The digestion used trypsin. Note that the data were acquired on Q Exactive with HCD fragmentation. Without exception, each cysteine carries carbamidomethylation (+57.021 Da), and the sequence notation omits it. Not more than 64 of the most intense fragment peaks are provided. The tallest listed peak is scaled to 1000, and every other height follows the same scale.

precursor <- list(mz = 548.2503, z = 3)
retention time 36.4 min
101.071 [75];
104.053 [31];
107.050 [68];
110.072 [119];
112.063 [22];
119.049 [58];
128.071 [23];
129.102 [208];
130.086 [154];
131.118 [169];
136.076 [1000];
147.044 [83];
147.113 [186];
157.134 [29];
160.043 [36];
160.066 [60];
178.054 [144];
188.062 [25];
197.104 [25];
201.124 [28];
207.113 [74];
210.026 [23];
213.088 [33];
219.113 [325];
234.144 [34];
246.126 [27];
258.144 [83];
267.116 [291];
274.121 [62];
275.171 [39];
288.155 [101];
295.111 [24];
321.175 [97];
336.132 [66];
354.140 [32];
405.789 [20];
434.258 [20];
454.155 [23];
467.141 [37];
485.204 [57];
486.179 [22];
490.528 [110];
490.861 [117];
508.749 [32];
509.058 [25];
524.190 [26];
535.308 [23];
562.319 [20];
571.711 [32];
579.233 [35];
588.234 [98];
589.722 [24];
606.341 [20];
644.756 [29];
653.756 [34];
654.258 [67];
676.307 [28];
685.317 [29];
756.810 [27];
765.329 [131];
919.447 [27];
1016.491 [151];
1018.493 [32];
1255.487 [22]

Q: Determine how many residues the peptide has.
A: 14 residues long.

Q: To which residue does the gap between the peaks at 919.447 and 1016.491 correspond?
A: For a gap of 97.044, the match is proline (P), with residue mass 97.053.

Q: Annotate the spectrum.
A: 101.071 immonium Q, 110.072 immonium H, 129.102 y1-18, 130.086 y1-17, 147.113 y1, 246.126 a2, 258.144 y2-17, 274.121 b2, 275.171 y2, 336.132 internal-ESH-18, 354.140 internal-ESH, 508.749 y9(2+), 676.307 y12-18(2+), 685.317 y12(2+), 756.810 y13-17(2+), 765.329 y13(2+), 919.447 y8, 1016.491 y9, 1255.487 b11

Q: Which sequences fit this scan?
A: LCESHPDATEDLQK 0.99

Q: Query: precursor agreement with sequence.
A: Expected m/z 548.2508; deviation -0.8 ppm.